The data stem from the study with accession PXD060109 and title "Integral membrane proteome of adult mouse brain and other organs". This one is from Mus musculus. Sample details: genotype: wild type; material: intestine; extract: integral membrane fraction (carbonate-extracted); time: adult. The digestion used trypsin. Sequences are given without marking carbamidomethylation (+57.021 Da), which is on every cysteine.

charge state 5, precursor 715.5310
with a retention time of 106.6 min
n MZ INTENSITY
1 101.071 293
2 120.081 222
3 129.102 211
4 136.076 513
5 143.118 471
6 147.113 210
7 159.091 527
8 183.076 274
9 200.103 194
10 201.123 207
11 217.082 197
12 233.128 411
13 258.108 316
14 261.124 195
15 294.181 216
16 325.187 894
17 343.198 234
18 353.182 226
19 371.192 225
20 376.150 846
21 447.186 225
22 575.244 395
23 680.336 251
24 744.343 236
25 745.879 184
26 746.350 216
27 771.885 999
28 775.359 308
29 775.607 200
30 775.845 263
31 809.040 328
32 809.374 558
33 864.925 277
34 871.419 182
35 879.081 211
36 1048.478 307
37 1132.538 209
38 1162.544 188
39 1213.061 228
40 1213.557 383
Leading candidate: unidentified
Neutral mass: 3572.619 Da